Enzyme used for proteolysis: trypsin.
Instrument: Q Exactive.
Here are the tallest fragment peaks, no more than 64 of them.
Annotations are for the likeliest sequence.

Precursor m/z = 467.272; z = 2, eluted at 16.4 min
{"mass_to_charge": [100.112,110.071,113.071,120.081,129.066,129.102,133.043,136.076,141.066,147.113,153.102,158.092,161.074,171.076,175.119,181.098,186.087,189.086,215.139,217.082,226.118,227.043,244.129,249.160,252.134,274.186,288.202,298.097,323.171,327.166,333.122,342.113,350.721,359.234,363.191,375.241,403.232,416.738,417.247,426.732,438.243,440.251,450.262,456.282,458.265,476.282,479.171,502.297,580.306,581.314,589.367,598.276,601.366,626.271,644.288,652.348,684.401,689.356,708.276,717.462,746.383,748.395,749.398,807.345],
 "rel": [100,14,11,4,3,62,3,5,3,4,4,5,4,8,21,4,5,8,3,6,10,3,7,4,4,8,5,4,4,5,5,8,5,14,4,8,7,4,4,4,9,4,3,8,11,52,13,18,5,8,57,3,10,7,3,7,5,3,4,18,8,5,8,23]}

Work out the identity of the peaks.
{"158.09": "y1-NH3+", "175.12": "y1+", "189.09": "a2+", "217.08": "b2+", "288.20": "y2+", "327.17": "b3-H2O+", "350.72": "y6-NH3++", "359.23": "y6++", "440.25": "b4-H2O+", "458.27": "b4+", "476.28": "y4+", "589.37": "y5+", "717.46": "y6+"}

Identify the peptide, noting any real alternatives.
TDKLTSLR
Confidence: secure, 99%

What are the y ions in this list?
y1, y2, y4, y5 and y6.

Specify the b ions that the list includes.
b2 and b4.

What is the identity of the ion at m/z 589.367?
The peak at m/z 589.367 is the ion y5+, which here means the last 5 residues (LTSLR), charge 1+.